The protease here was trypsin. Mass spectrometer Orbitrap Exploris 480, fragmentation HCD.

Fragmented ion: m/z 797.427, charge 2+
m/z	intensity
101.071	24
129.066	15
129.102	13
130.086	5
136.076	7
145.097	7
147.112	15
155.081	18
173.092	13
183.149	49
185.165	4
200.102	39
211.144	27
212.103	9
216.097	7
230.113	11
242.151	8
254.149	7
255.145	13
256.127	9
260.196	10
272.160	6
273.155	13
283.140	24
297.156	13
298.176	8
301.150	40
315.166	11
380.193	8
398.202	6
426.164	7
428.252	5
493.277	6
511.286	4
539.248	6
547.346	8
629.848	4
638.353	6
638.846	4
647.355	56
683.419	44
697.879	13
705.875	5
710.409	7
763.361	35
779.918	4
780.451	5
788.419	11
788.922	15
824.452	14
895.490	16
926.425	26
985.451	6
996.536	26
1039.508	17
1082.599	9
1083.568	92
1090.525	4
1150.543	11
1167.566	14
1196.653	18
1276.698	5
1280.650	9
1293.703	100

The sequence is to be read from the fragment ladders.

In neutral form, the 2+ precursor at m/z 797.427 has a mass of 1592.839 Da.

We read the y series from the C-terminus, starting from water plus a proton (19.018):
y1 147.112: +128.094 = K
y2 260.196: +113.084 = L/I
y? 547.346: +287.150 = a gap that may be M + R (this step gives no order)
y? 710.409: +163.063 = Y
y? 824.452: +114.043 = N
y? 895.490: +71.038 = A
y? 996.536: +101.046 = T
y? 1083.568: +87.032 = S
y? 1196.653: +113.085 = L/I
y? 1293.703: +97.050 = P
Beyond the last y ion, up to the whole peptide (MH+): 300.14 = a stretch that the mass alone does not identify

b ions read from the N-terminal end; the starting point is a proton (1.007):
b? 129.066: +128.059 = a gap that may be Q, or A + G (this step gives no order)
b? 200.102: +71.036 = A
b? 301.150: +101.048 = T
b? 398.202: +97.052 = P
b? 511.286: +113.084 = L/I

From these steps alone: <gap 128.059>ATPLSTANY<gap 287.150>LK. I and L are not distinguished.

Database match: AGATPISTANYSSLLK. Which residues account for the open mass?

- AG: calculated 128.059, observed 128.059
- SSL: calculated 287.148, observed 287.150
The peptide's calculated mass is 1592.841 Da.

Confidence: 99%
Assignments: 101.071 [a2]; 129.066 [b2]; 129.102 [y1-18]; 130.086 [y1-17]; 136.076 [imm. Y]; 145.097 [int(AT-28)]; 147.112 [y1]; 155.081 [int(AT-18)]; 173.092 [int(AT)]; 183.149 [int(PI-28)]; 200.102 [b3]; 211.144 [int(PI)]; 212.103 [int(GAT-18)]; 230.113 [int(GAT)]; 260.196 [y2]; 273.155 [a4]; 283.140 [b4-18]; 298.176 [int(PIS)]; 301.150 [b4]; 380.193 [b5-18]; 398.202 [b5]; 493.277 [b6-18]; 511.286 [b6]; 547.346 [y5]; 638.353 [y12-18^2]; 638.846 [y12-17^2]; 647.355 [y12^2]; 697.879 [y13^2]; 710.409 [y6]; 788.419 [precursor-18^2]; 788.922 [precursor-18^2 M+1]; 824.452 [y7]; 895.490 [y8]; 996.536 [y9]; 1083.568 [y10]; 1196.653 [y11]; 1293.703 [y12]
Apparently also in the isolation window: VSQIQLYPNEFEK, charge 2, m/z 797.91; its peaks: 315.166 [b3]; 428.252 [b4]; 763.361 [y6]; 926.425 [y7]; 1039.508 [y8]; 1167.566 [y9]; 1280.650 [y10]